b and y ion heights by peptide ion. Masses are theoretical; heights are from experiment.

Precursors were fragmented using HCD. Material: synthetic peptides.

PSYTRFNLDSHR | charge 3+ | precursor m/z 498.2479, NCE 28
175.1190 5 y1+
185.0921 7 b2+
399.2099 8 y3+
433.7114 1 b7++
514.2368 4 y4+
547.7669 3 b9++
573.2941 10 y9++
654.8258 45 y10++
698.3419 100 y11++

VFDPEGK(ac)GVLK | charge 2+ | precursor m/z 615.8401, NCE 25
147.1128 5 y1+
247.1441 47 b2+
260.1969 6 y2+
362.1711 64 b3+
416.2867 6 y4+
435.2582 95 y8++
492.7717 59 y9++
566.3058 12 y10++
586.3923 2 y5+
588.2664 2 b5+
643.4138 11 y6+
772.4564 6 y7+
815.3934 2 b7+
869.5091 100 y8+
971.4833 3 b9+
984.5360 73 y9+
1084.5674 2 b10+
1131.6045 7 y10+

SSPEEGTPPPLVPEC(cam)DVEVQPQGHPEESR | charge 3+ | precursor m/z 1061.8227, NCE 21
401.1667 1 b4+
518.7440 2 y9++
530.2093 4 b5+
587.2308 1 b6+
617.2889 2 y5+
688.2784 31 b7+
785.3312 1 b8+
996.9395 19 y17++
1036.4806 2 y9+
1046.4736 2 y18++
1151.5421 2 y20++
1191.5892 5 b12+
1200.0685 9 y21++
1248.5948 100 y22++
1299.1187 2 y23++
1327.6294 7 y24++
1392.1506 2 y25++
1392.6503 4 y12+

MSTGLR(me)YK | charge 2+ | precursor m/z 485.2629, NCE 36
147.1128 5 y1+
219.0798 15 b2+
297.1921 2 y4++
310.1761 8 y2+
325.7029 8 y5++
376.2267 19 y6++
419.7427 12 y7++
480.2929 9 y3+
593.3770 12 y4+
650.3984 69 y5+
660.3497 2 b6+
751.4461 70 y6+
838.4781 100 y7+

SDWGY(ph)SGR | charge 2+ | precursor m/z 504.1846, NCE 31
175.1190 4 y1+
203.0663 8 b2+
232.1404 3 y2+
319.1725 9 y3+
389.1456 1 b3+
403.1551 16 y6++
446.1670 2 b4+
562.2021 16 y4+
619.2236 100 y5+
805.3029 32 y6+
920.3298 1 y7+

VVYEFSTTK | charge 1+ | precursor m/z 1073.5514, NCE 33
147.1128 20 y1+
199.1441 75 b2+
248.1605 41 y2+
349.2082 52 y3+
362.2074 65 b3+
436.2402 100 y4+
491.2500 74 b4+
583.3086 89 y5+
638.3184 14 b5+
712.3512 40 y6+
725.3505 6 b6+
875.4146 65 y7+
974.4829 8 y8+

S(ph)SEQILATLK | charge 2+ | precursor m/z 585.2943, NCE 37
147.1128 60 y1+
255.0377 3 b2+
260.1969 45 y2+
361.2445 54 y3+
432.2816 68 y4+
545.3657 100 y5+
658.4498 80 y6+
786.5084 31 y7+
915.5510 3 y8+

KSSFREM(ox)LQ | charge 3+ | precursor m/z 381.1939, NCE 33
147.0764 66 y1+
216.1343 5 b2+
260.1605 4 y2+
303.1663 3 b3+
303.6715 11 b5++
368.1928 100 b6++
441.7105 71 b7++
498.2526 10 b8++
606.3358 3 b5+
735.3784 4 b6+
839.4080 19 y6+
882.4138 8 b7+